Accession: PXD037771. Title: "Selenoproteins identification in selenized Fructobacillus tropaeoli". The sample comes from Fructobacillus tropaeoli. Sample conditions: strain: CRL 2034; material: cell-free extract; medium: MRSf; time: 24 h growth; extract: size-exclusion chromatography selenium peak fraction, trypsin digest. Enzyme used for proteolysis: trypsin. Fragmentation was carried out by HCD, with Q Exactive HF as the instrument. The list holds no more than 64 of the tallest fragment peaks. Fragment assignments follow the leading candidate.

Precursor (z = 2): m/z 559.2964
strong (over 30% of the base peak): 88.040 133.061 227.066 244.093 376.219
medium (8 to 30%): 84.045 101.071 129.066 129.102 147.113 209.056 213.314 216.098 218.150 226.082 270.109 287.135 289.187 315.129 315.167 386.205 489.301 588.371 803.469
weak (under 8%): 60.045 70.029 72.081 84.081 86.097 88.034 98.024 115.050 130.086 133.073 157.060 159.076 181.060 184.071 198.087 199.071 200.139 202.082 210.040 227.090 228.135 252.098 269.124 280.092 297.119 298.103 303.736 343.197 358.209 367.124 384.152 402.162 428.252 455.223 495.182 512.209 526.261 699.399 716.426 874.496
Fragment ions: y1 +K at 147.113, y2 +A at 218.150, y3 +A at 289.187, y4 +S at 376.219, y5 +I at 489.301, y6 +V at 588.371, y7 +Q at 716.426, y8 +S at 803.469, y9 +A at 874.496, b2 +DQ at 244.093, b3 +A at 315.129, b4 +S at 402.162, y1-H2O at 129.102, y1-NH3 at 130.086, y2-H2O at 200.139, y4-H2O at 358.209, y7-NH3 at 699.399, b2-H2O at 226.082, b2-NH3 at 227.066, b3-H2O at 297.119, b3-NH3 at 298.103, b4-H2O at 384.152, b5-H2O at 512.209, a1 at 88.040, a2 at 216.098, a3 at 287.135, internal AS at 159.076, internal QV at 228.135, internal SQV at 315.167, internal ISAA at 343.197, internal ASQV at 386.205, internal SQVI at 428.252, immonium S at 60.045, immonium V at 72.081, immonium Q-NH3 at 84.045, immonium K-NH3 at 84.081, immonium L/I at 86.097, immonium Q at 101.071
Peptide: DQASQVISAAK (99%)
Calculated mass: 1116.5775 Da | Error: +0.7 ppm | Matched intensity: 67% | Bond coverage: 9 of 10